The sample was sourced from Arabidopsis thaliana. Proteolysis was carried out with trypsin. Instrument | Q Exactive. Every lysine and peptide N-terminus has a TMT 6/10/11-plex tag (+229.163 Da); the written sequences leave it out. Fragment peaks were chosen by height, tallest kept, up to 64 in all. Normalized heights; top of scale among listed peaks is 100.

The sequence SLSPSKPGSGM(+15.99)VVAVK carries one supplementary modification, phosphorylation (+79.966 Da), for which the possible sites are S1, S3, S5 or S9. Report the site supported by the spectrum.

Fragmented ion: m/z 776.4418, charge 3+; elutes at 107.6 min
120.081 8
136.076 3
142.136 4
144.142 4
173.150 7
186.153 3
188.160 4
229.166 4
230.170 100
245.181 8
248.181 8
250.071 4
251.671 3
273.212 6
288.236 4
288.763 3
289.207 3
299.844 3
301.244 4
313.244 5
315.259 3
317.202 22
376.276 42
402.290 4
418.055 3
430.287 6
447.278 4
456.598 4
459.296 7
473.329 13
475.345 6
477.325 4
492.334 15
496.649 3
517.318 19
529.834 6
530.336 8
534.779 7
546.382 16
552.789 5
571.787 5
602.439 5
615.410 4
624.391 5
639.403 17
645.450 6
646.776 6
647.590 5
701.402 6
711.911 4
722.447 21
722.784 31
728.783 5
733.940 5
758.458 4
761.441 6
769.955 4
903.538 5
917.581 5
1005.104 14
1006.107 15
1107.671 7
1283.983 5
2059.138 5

site: S9 | peptide: SLSPSKPGS(+79.97)GM(+15.99)VVAVK. b6^2 at 529.834 and b5 at 701.402 can be explained by S9 but not by S5. b3 at 517.318, b6^2 at 529.834 and b5 at 701.402 can be explained by S9 but not by S3. S9 accounts for b1 at 317.202, b3 at 517.318 and b6^2 at 529.834, which S1 cannot do.

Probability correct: 98%
Interpreted peaks: 230.170 = cleaved tag | 289.207 = a1 | 317.202 = b1 | 376.276 = y1 | 402.290 = a2 | 430.287 = b2 | 475.345 = y2 | 517.318 = b3 | 529.834 = b6^2 | 530.336 = b6^2+i | 546.382 = y3 | 639.403 = internal PSKP | 645.450 = y4 | 701.402 = b5